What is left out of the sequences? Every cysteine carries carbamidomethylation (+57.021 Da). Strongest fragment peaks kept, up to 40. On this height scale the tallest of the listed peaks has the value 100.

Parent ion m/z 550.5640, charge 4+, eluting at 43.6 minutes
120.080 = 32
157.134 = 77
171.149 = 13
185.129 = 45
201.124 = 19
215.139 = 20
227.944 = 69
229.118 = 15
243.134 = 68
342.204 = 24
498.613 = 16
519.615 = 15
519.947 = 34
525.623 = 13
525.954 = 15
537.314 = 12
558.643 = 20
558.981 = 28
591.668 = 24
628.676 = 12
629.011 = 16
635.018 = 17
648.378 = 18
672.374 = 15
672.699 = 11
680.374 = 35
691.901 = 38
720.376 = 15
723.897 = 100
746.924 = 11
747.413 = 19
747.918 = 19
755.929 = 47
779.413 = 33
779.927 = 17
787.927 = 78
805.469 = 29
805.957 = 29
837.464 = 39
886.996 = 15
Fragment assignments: y13^2+ (723.90), y14^2+ (787.93), y14^3+ (525.62), y15^2+ (837.46), y15^3+ (558.64), y16^2+ (887.00), y16^3+ (591.67), y18^3+ (672.37), b2 (185.13), y13-64^2+ (691.90), y14-64^2+ (755.93), y14-17^2+ (779.41), a2 (157.13), int EV-28 (201.12), int LE-28 (215.14), int EV (229.12), int LE (243.13), int LEV (342.20), y14^3+ isotope (525.95), y15^3+ isotope (558.98)
Proposed sequence: ALLEVVQSGGKNIELAVM(ox)RR [90%]
Formula: C94H167N29O29S
Error: +2.9 ppm
Explained intensity: 63%
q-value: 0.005
Neutral mass: 2198.227 Da
Order taken from the database: A1-L2, L3-E4, S8-R20

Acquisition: Species listed for the study: Mus musculus and Heterocephalus glaber. Sample conditions: extract: in-gel tryptic digest. Enzymatic digestion was performed using trypsin. Fragmentation was carried out by HCD, with Orbitrap Exploris 480 as the instrument.